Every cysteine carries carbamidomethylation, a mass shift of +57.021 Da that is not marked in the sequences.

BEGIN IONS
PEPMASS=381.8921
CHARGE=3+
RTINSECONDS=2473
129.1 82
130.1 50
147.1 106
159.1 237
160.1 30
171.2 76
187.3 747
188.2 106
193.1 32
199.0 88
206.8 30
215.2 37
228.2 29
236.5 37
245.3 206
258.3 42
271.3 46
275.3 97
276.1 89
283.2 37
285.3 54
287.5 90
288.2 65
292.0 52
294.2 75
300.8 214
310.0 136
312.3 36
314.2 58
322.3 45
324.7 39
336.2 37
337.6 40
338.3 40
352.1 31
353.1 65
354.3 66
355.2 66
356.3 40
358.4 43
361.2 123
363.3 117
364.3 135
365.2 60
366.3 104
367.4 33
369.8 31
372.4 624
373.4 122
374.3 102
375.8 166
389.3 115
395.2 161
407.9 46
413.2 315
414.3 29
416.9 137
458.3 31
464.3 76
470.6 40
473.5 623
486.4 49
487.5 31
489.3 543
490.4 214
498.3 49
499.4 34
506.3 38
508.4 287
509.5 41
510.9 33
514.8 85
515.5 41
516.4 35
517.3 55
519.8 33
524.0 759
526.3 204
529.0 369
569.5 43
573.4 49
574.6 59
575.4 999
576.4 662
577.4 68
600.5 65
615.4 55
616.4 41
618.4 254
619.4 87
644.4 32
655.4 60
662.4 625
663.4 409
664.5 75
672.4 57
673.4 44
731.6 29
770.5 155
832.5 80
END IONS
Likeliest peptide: PTLTLEDVKK
Certainty: almost certain
Elemental formula: C51H90N12O17
Theoretical neutral mass: 1142.6547 Da
Precursor mass error: -0.2 ppm
Matched intensity: 39%
Cleavages seen: 9 of 9
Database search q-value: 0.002
Protein match: RNA polymerase sigma factor SigA (sigA, P0A0I8)
Protein's organism: Staphylococcus aureus
What each peak is: 129.1: y1-H2O | 147.1: y1 | 171.2: a2 | 199.0: b2 | 245.3: y4++ | 275.3: y2 | 294.2: b3-H2O | 300.8: y5-H2O++ | 310.0: y5++ or y8-H2O+++ | 366.3: y6++ | 374.3: y3 | 395.2: b4-H2O | 413.2: b4 | 414.3: b4 13C | 416.9: y7++ | 473.5: y8++ | 489.3: y4 | 490.4: y4 13C | 508.4: b5-H2O | 509.5: b5-H2O 13C | 524.0: y9++ | 526.3: b5 | 618.4: y5 | 619.4: y5 13C | 655.4: b6 | 770.5: b7 | 832.5: y7

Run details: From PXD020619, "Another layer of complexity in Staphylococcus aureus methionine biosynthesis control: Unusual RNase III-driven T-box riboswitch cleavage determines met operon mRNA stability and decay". organism=Staphylococcus aureus subsp. aureus str. Newman. Sample details: strain: Newman; material: cells; medium: chemically defined medium without methionine; treatment: methionine addition after methionine deprivation; dose: 10 mM methionine; time: 240 min after methionine addition; method: Orbitrap Elite, label-free. Proteins were subjected to digestion with trypsin. Fragmentation used: CID. Low-resolution MS/MS; allow 0.5 m/z on fragment masses.